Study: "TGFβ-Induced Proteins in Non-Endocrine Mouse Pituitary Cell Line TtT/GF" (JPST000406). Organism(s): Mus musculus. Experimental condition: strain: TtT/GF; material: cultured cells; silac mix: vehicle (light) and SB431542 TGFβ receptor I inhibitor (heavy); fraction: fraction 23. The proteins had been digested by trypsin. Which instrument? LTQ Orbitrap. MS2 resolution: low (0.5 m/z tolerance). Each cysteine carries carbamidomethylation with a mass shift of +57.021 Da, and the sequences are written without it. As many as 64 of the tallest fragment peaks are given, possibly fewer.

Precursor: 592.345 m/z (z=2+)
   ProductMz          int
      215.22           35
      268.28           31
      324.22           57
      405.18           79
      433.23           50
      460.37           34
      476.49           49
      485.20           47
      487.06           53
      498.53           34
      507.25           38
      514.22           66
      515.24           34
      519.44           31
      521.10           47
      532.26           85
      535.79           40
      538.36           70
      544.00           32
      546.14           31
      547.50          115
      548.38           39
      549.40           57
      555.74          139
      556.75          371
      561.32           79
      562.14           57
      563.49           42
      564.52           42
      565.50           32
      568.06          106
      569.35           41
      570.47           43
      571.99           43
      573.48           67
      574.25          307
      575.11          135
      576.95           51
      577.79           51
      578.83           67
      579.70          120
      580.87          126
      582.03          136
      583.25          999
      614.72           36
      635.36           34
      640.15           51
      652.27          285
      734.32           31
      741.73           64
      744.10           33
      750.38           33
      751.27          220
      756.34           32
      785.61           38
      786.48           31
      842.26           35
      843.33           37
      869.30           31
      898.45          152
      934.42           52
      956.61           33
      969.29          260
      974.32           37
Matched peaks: 324.22 -> y3 +NGK[Label:13C(6)]; 538.36 -> y5 +TL; 652.27 -> y6 +N; 751.27 -> y7 +V; 898.45 -> y8 +F; 969.29 -> y9 +A; 215.22 -> b2 +LT; 433.23 -> b4 +AF; 532.26 -> b5 +V; 635.36 -> y6-NH3; 734.32 -> y7-NH3; 514.22 -> b5-H2O; 843.33 -> b8-NH3; 956.61 -> b9-H2O; 405.18 -> a4; 583.25 -> p-H2O++
Call: LTAFVNTLNGK[Label:13C(6)]
Est. probability: 99%
Modified residues: a heavy SILAC label on K11 | Formula: C47[13C]6H88N14O16 | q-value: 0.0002 | Precursor neutral mass: 1182.675 Da | Order not shown by the fragments: L1-T2, T7-L8, N9-K11